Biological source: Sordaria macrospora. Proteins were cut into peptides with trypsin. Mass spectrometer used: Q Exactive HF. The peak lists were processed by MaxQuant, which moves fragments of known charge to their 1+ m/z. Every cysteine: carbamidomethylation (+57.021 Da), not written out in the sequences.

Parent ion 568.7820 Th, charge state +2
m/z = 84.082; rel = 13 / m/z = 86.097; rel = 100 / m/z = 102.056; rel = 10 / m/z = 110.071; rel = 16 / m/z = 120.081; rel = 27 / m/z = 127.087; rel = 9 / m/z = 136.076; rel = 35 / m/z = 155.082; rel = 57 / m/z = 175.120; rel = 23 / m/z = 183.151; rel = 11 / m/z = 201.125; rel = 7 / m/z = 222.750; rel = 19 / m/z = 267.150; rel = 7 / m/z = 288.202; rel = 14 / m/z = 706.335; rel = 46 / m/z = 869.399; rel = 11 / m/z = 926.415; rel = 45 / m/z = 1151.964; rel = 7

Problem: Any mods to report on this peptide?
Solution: No.

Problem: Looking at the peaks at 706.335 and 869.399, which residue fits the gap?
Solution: The gap comes to 163.064. The residue that fits is tyrosine (Y), residue mass 163.063.

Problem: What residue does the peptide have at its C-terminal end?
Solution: Arginine (R)

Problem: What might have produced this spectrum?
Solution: {"IPGYSSDELR": "high"}

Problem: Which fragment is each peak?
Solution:
| m/z | ion |
|---|---|
| 175.120 | y1+ |
| 288.202 | y2+ |
| 706.335 | y6+ |
| 869.399 | y7+ |
| 926.415 | y8+ |
| 183.151 | a2+ |
| 127.087 | PG-CO internal |
| 155.082 | PG internal |
| 86.097 | Imm-L/I |
| 102.056 | Imm-E |
| 136.076 | Imm-Y |

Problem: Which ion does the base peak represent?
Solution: m/z 86.097 represents Imm-L/I, namely the immonium ion of leucine or isoleucine.

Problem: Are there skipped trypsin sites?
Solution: No missed sites.